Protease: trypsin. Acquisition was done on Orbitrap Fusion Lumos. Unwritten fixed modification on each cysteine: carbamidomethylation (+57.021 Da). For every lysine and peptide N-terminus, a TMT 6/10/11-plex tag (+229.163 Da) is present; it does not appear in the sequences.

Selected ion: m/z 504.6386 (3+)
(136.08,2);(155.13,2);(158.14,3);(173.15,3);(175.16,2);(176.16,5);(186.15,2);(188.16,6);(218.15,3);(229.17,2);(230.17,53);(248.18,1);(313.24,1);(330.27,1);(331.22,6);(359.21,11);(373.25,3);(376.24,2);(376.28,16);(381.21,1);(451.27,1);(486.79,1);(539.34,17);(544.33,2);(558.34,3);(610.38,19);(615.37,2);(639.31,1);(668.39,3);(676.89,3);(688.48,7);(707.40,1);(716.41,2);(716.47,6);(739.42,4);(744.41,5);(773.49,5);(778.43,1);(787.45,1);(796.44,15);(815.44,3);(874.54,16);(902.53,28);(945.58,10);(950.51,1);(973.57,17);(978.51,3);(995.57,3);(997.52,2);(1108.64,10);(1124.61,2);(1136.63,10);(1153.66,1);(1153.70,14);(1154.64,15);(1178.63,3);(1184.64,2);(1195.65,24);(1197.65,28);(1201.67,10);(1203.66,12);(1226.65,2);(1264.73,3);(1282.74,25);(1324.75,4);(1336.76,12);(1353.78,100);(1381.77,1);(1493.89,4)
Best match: EKGEAYK [almost certain]
Mods: only the fixed ones
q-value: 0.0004
Observed mass: 1510.894 Da
Identified fragments:
230.17	tag ion
902.53	b(4)
610.38	y(3)
973.57	b(5)
539.34	y(2)
376.28	y(1)
874.54	a(4)
796.44	y(5)
1153.70	y(6)
359.21	b(1)
1136.63	b(6)
1108.64	a(6)
945.58	a(5)
688.48	a(2)
331.22	a(1)
716.47	b(2)
773.49	b(3)
739.42	y(4)
615.37	int. KGEA
136.08	imm Y
544.33	int. KGE
778.43	y(5)-H2O